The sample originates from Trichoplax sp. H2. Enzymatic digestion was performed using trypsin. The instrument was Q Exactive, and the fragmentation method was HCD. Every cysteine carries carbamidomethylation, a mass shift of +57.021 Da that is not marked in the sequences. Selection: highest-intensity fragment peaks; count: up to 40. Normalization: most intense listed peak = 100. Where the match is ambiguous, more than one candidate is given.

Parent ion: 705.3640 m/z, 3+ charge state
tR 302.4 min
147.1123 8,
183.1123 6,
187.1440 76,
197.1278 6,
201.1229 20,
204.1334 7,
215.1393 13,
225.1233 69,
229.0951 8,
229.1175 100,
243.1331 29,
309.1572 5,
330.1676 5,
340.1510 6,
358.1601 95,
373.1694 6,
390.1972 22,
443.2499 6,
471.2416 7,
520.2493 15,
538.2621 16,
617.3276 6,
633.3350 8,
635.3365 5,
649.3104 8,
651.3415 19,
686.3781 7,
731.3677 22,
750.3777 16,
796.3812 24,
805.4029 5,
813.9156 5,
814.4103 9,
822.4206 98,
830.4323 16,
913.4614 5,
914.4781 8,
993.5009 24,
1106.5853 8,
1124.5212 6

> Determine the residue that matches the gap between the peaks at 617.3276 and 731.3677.
The step is 114.0401; asparagine (N) has residue mass 114.0429 and matches it.

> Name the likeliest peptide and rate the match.
  (ac)-SIDIPPNQTLYVNNLNEK 99%

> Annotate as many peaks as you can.
147.1123 (y(1)), 201.1229 (ID-CO internal), 215.1393 (a(2)), 225.1233 (b(2)-H2O), 229.1175 (ID internal), 243.1331 (b(2)), 309.1572 (PPN internal), 330.1676 (a(3)), 340.1510 (b(3)-H2O), 358.1601 (b(3)), 373.1694 (y(3)-NH3), 390.1972 (y(3)), 443.2499 (a(4)), 471.2416 (b(4)), 538.2621 (PPNQT internal), 617.3276 (y(5)), 651.3415 (PPNQTL internal), 731.3677 (y(6)), 813.9156 (y(14)-NH3++), 814.4103 (y(14)-NH3++ isotope), 822.4206 (y(14)++), 830.4323 (y(7)), 993.5009 (y(8)), 1106.5853 (y(9))

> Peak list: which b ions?
b2, b3 and b4.

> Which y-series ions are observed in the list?
y1, y3, y5, y6, y7, y8, y9 and y14.

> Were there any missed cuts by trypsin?
None.